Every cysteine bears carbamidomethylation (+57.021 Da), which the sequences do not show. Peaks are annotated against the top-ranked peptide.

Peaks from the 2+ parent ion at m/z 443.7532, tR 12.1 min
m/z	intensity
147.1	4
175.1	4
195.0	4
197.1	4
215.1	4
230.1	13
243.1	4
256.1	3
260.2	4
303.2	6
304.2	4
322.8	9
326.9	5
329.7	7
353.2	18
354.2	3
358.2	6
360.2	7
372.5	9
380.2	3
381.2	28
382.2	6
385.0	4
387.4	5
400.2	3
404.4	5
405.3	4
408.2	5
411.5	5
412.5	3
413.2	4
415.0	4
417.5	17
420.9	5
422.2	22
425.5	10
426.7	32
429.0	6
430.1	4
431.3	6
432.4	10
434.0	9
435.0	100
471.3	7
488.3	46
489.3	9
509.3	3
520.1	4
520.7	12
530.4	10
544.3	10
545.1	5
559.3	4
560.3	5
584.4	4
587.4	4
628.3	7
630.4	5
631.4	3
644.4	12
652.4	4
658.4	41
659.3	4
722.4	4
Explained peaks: 147.1 = y1 +K; 303.2 = y3 +GV; 432.4 = y4 +E; 560.3 = y5 +K; 230.1 = b2 +QT; 584.4 = b5 +PKE; 722.4 = b7-H2O; 435.0 = precursor-H2O(2+)
Proposed sequence: QTPKEGVK (85%) or another sequence or form (15%)
Mods: none
Chemical formula: C38H67N11O13
Explained intensity: 23%
Bonds covered: 5 of 7
Order not fixed by the main ion series: Q1-T2, G6-V7

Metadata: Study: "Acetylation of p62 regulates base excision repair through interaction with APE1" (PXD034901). The specimen is from Homo sapiens. Sample details: material: cells; genotype: Flag-p62 K264Q (acetylation-mimic) expression; treatment: pull-down bait Flag-p62-K264Q; extract: Flag-M2 affinity purification. The digest was prepared with trypsin. Precursors were fragmented using CID; instrument: LTQ Orbitrap Elite. Fragment m/z values are accurate only to about 0.5.